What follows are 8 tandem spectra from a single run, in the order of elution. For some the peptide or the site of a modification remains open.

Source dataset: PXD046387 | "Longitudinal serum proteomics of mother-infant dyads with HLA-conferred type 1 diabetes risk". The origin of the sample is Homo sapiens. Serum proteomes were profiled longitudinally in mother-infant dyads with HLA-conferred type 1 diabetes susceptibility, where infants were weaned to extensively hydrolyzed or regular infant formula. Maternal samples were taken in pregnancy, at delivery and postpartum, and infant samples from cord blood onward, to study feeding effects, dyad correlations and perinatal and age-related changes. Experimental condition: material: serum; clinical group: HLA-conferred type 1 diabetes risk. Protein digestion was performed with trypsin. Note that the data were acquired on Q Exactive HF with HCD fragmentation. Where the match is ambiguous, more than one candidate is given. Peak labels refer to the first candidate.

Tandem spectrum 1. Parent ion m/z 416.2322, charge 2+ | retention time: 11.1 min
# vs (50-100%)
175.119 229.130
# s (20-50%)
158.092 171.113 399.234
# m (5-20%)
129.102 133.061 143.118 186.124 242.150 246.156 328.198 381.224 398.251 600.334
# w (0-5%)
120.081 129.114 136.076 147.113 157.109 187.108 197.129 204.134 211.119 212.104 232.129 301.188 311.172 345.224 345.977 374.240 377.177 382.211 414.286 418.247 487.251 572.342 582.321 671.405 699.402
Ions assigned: 133.061 = y(1) +N, 232.129 = y(2) +V, 487.251 = b(5), 600.334 = b(6) +L, 699.402 = b(7) +V, 582.321 = b(6)-H2O, 572.342 = a(6), 671.405 = a(7)
Top hit: KAGTELVN (prob. 45%); or none of these (prob. 55%)
Measured neutral mass: 830.450 Da

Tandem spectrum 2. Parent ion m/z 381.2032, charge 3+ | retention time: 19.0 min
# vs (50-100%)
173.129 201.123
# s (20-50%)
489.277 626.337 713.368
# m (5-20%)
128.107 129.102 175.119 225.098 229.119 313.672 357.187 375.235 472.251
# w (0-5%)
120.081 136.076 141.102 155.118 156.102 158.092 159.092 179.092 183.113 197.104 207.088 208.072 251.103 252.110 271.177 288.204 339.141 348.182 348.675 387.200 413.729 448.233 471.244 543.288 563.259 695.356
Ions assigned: 175.119 = y(1) +R, 288.204 = y(2) +L, 375.235 = y(3) +S, 489.277 = y(4) +N, 626.337 = y(5) +H, 313.672 = y(5)^2+, 713.368 = y(6) +S, 357.187 = y(6)^2+, 413.729 = y(7)^2+ +L, 471.244 = y(8)^2+ +D, 201.123 = b(2) +SL, 158.092 = y(1)-NH3, 271.177 = y(2)-NH3, 472.251 = y(4)-NH3, 695.356 = y(6)-H2O, 348.182 = y(6)-H2O^2+, 348.675 = y(6)-NH3^2+, 183.113 = b(2)-H2O, 173.129 = a(2), 197.104 = SH-CO internal, 207.088 = SH-H2O internal, 225.098 = SH internal, 229.119 = LD internal, 252.110 = HN internal, 339.141 = SHN internal
Top hit: SLDLSHNSLR (prob. 99%)
Calculated monoisotopic mass: 1140.5887 Da
Explained intensity: 88%
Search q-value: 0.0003
Measured neutral mass: 1140.588 Da

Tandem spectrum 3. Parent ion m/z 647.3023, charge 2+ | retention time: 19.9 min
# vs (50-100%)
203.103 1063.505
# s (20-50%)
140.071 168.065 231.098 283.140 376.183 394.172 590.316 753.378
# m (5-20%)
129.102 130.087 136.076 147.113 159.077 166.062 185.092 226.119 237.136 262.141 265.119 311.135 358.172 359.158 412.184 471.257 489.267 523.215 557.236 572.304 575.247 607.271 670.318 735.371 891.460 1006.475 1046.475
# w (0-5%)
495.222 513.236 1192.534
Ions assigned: none
Top hit: none found
Measured neutral mass: 1292.590 Da

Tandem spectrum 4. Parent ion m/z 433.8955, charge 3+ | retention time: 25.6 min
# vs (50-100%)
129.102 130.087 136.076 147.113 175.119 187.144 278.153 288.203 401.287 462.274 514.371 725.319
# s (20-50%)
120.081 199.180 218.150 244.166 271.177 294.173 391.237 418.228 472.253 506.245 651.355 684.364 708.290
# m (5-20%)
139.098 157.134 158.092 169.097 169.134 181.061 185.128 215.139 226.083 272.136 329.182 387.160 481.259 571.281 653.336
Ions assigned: 147.113 = y(1) +K, 278.153 = y(2) +M, 391.237 = y(3) +L, 462.274 = y(4) +A, 481.259 = y(8)^2+, 226.083 = b(2) +[Glu->pyro-Glu]-EN, 725.319 = b(6), 129.102 = y(1)-H2O, 130.087 = y(1)-NH3, 472.253 = y(8)-H2O^2+, 708.290 = b(6)-NH3, 387.160 = DRD internal
Top hit: [Glu->pyro-Glu]-ENLDRDIALMK (prob. 70%); or none of these (prob. 30%)
Measured neutral mass: 1298.665 Da

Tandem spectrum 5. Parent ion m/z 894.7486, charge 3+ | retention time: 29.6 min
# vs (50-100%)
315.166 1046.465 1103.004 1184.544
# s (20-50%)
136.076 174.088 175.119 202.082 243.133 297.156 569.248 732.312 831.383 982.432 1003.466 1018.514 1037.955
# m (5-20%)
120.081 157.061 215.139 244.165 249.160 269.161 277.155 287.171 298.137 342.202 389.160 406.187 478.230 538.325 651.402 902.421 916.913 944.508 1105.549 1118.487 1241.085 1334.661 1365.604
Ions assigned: 175.119 = y(1) +R, 406.187 = y(3) +C[Carbamidomethyl]A, 569.248 = y(4) +Y, 732.312 = y(5) +Y, 831.383 = y(6) +V, 902.421 = y(7) +A, 1003.466 = y(8) +T, 1118.487 = y(9) +D, 982.432 = y(16)^2+, 1046.465 = y(17)^2+ +Q, 1103.004 = y(18)^2+ +L, 1184.544 = y(19)^2+ +Y, 1241.085 = y(20)^2+ +L, 202.082 = b(2) +NS, 315.166 = b(3) +L, 478.230 = b(4) +Y, 389.160 = y(3)-NH3, 1037.955 = y(17)-NH3^2+, 297.156 = b(3)-H2O, 298.137 = b(3)-NH3, 174.088 = a(2), 287.171 = a(3), 249.160 = LY-CO internal, 277.155 = LY internal, 136.076 = Imm-Y
Top hit: NSLYLQM[Oxidation]NS[Formyl]LRAEDTAVYYC[Carbamidomethyl]AR (prob. 80%); or none of these (prob. 20%)
Measured neutral mass: 2681.224 Da

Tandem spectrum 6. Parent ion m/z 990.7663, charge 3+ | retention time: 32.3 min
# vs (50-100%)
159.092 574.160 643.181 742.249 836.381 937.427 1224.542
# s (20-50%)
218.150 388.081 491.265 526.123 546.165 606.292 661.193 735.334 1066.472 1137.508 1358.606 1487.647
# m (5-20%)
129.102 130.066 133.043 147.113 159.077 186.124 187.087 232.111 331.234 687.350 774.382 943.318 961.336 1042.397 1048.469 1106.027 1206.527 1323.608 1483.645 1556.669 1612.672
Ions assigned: 147.113 = y(1) +K, 218.150 = y(2) +A, 331.234 = y(3) +I, 491.265 = y(4) +C[Carbamidomethyl], 606.292 = y(5) +D, 735.334 = y(6) +E, 836.381 = y(7) +T, 937.427 = y(8) +T, 1066.472 = y(9) +E, 1137.508 = y(10) +A, 1224.542 = y(11) +S, 1323.608 = y(12) +V, 1483.645 = y(13) +C[Carbamidomethyl], 1612.672 = y(14) +E, 1106.027 = y(20)^2+, 388.081 = b(3) +C[Pyro-carbamidomethyl]DE, 574.160 = b(4) +W, 661.193 = b(5) +S, 961.336 = b(8) +VNS, 1358.606 = b(12), 1487.647 = b(13) +E, 129.102 = y(1)-H2O, 1048.469 = y(9)-H2O, 1206.527 = y(11)-H2O, 643.181 = b(5)-H2O, 742.249 = b(6)-H2O, 943.318 = b(8)-H2O, 1042.397 = b(9)-H2O, 546.165 = a(4), 159.077 = SA internal, 186.124 = GK internal, 133.043 = Imm-C(cam), 159.092 = Imm-W
Top hit: C[Pyro-carbamidomethyl]DEWSVNSVGKIEC[Carbamidomethyl]VSAETTEDC[Carbamidomethyl]IAK (prob. 70%); or none of these (prob. 30%)
Measured neutral mass: 2969.277 Da

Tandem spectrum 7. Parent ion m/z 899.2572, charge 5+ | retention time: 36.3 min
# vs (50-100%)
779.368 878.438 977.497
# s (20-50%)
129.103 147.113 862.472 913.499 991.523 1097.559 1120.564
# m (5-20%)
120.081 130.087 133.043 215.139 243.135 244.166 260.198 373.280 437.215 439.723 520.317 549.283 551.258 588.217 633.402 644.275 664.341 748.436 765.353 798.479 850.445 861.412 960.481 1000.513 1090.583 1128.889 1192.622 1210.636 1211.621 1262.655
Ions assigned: 147.113 = y(1) +K, 260.198 = y(2) +I, 373.280 = y(3) +L, 520.317 = y(4) +M[Oxidation], 633.402 = y(5) +I, 748.436 = y(6) +D, 862.472 = y(7) +N, 977.497 = y(8) +D, 1090.583 = y(9) +L, 437.215 = b(4), 551.258 = b(5) +N, 664.341 = b(6) +I, 779.368 = b(7) +D, 878.438 = b(8) +V, 439.723 = b(8)^2+, 991.523 = b(9) +L, 1120.564 = b(10) +E, 129.103 = y(1)-H2O, 130.087 = y(1)-NH3, 798.479 = y(7)-CH4SO, 913.499 = y(8)-CH4SO, 861.412 = b(8)-NH3, 850.445 = a(8), 215.139 = IT internal, 243.135 = LE internal, 644.275 = PNFNGN internal, 120.081 = Imm-F
Top hit: LGEHNIDVLEGNEQFINAAKIITHPNFNGNTLDNDIM[Oxidation]LIK picked at isotope +1 (prob. 35%); or LGEHNIDVLEGNEQFINAAKIITHPNFN[Deamidated]GNTLDNDIM[Oxidation]LIK (prob. 20%); or LGEHNIDVLEGNEQFIN[Deamidated]AAKIITHPNFNGNTLDNDIM[Oxidation]LIK (prob. 10%); or LGEHNIDVLEGN[Deamidated]EQFINAAKIITHPNFNGNTLDNDIM[Oxidation]LIK (prob. 10%); or none of these (prob. 25%)
Measured neutral mass: 4491.250 Da (M+1 peak)

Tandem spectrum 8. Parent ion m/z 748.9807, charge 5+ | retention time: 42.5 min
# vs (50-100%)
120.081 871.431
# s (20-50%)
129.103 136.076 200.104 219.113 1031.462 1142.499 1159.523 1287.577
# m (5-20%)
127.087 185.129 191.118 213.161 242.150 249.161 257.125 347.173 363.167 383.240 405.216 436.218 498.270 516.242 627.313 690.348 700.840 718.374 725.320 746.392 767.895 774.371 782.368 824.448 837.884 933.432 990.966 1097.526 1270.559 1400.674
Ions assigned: none
Top hit: unknown
Measured neutral mass: 3739.867 Da